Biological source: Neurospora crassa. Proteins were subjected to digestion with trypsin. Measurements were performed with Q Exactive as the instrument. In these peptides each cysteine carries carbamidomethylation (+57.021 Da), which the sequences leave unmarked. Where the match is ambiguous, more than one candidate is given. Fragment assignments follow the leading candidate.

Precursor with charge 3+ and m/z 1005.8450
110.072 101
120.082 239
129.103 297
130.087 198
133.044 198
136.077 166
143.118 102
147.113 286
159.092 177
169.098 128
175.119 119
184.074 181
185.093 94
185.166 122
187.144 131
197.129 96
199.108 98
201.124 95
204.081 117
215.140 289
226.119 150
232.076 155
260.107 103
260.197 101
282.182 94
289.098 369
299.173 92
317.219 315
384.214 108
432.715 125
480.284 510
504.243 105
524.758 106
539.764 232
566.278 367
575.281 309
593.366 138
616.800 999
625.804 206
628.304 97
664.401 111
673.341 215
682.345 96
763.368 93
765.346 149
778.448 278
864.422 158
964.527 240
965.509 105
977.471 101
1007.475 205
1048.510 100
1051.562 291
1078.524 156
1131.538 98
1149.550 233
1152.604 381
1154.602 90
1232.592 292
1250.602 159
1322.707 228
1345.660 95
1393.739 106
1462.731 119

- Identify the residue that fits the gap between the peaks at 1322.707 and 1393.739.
  With a residue mass of 71.037, alanine (A) matches the gap of 71.032.

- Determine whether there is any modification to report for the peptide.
  Yes, this peptide carries methylation on E9.

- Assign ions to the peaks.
  616.800: b12-H2O++ | 480.284: y4 | 1152.604: y10 | 289.098: int CAG | 566.278: b11-H2O++ | 317.219: y3 | 575.281: b11++ | 129.103: y1-H2O | 1232.592: b12-H2O | 1051.562: y9 | 215.140: int TL | 147.113: y1 | 778.448: y7 | 964.527: y8 | 1149.550: b11 | 539.764: b10++ | 1322.707: y12 | 673.341: b13-H2O++ | 625.804: b12++ | 1007.475: b9 | 133.044: immonium C(cam) | 130.087: y1-NH3 | 159.092: immonium W | 136.077: immonium Y | 1250.602: b12 | 864.422: b8 | 1078.524: b10 | 232.076: int CA | 765.346: b7 | 593.366: y5 | 187.144: int TL-CO | 432.715: b8++ | 204.081: int CA-CO | 664.401: y6 | 1393.739: y13 | 504.243: b9++ | 260.107: int VC | 110.072: immonium H | 260.197: y2 | 199.108: b2 | 1131.538: b11-H2O | 197.129: int TL-H2O | 682.345: b13++ | 1345.660: b13-H2O | 185.093: int PS | 299.173: int NAL

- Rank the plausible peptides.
  TPSNLDHVE[Methyl]AATLVCAGLTSWNALYGLK, 0.90

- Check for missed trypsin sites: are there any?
  Zero.

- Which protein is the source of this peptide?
  Zinc-containing alcohol dehydrogenase (mig-6, Q7S0R4), residues 136 to 163.